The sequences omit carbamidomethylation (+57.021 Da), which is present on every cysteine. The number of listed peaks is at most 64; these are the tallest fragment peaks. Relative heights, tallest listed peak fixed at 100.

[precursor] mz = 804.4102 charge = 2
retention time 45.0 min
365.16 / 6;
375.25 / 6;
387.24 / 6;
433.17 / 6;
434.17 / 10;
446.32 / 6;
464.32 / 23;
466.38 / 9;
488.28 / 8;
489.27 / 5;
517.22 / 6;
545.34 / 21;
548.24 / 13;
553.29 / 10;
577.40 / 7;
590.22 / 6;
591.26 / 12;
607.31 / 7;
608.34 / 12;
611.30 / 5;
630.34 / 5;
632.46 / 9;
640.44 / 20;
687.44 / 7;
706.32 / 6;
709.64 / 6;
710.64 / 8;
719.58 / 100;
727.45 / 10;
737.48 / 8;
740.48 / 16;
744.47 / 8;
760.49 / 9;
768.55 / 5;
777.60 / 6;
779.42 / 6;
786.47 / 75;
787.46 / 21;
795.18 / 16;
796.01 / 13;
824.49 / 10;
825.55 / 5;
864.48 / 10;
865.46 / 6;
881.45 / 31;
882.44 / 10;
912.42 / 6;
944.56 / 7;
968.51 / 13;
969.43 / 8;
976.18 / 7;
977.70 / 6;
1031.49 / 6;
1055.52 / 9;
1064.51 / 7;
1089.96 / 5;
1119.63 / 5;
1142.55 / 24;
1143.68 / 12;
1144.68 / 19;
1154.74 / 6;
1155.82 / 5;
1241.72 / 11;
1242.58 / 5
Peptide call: GIPVVSSSGSCIGM[+15.9949]IK
Certainty: confident
Could also be: none in contention
Molecular formula: C67H118N18O23S2; Calculated mass: 1606.8059 Da; Precursor error: -0.0 ppm; Share of listed intensity explained: 48%; Backbone bonds with an ion: 10 of 15; Protein's organism: Cutibacterium granulosum; Measured neutral mass: 1606.806 Da; Order not shown by the fragments: G1-I2, P3-V4, G13-K16
Fragment ions: y4-H2O = 446.32; y4 = 464.32; b5 = 466.38; b6 = 553.29; y5 = 577.40; b7 = 640.44; y14++ = 719.58; b8 = 727.45; y6 = 737.48; y7 = 824.49; y7 iso1 = 825.55; y8-NH3 = 864.48; y8-NH3 iso1 = 865.46; y8 = 881.45; y8 iso1 = 882.44; y9 = 968.51; y9 iso1 = 969.43; b11 = 1031.49; y10 = 1055.52; y11 = 1142.55; y11 iso1 = 1143.68; b12 = 1144.68; y12 = 1241.72; y12 iso1 = 1242.58

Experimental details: The sample was obtained from Cutibacterium granulosum DSM 20700. Proteolysis was carried out with trypsin. MS/MS on Orbitrap Fusion Lumos, fragmentation by CID. Fragment masses are of low resolution, good to about 0.5 m/z.